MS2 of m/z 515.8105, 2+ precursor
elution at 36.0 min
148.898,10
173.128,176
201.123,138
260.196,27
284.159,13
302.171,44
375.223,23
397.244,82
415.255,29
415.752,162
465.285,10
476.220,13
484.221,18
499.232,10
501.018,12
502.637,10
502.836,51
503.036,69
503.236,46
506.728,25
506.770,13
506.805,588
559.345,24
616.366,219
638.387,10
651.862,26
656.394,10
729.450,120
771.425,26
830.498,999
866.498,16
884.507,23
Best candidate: TVTIGK(prop)DIK (confidence 90%)
PTMs: propionylation on K6
Chemical formula: C46H83N11O15
Calculated monoisotopic mass: 1029.6070 Da
Precursor mass error: -0.5 ppm
Explained intensity: 90%
Bonds covered: 8 of 8
Neutral mass: 1029.606 Da
Ions assigned: y2 at 260.20 | y3 at 375.22 | y4 at 559.35 | y5 at 616.37 | y6 at 729.45 | y7 at 830.50 | y7²⁺ at 415.75 | y8²⁺ at 465.29 | b2 at 201.12 | b3 at 302.17 | b4 at 415.26 | b6 at 656.39 | b7 at 771.43 | b8 at 884.51 | b3-H2O at 284.16 | b4-H2O at 397.24 | b6-H2O at 638.39 | b8-H2O at 866.50 | a2 at 173.13 | precursor-H2O²⁺ at 506.81

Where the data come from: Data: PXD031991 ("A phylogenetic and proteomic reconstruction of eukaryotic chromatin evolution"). Comparative proteomics of histones and chromatin proteins across eukaryotes and archaea, to map histone post-translational modifications and reconstruct chromatin evolution. Histones were acid-extracted from diverse species and analysed by LC-MS/MS; this deposit holds a single run from Acanthamoeba castellanii. Nuclei isolation, acid (HCl or H2SO4) histone extraction, TCA precipitation; propionic anhydride derivatization, trypsin digestion, phenyl isocyanate derivatization; EASY-nLC 1000, 50 cm C18, 90 min gradient, Orbitrap Fusion Lumos, positive DDA with CID and HCD. The digestion used trypsin. Run on Orbitrap Fusion Lumos, fragmented with CID.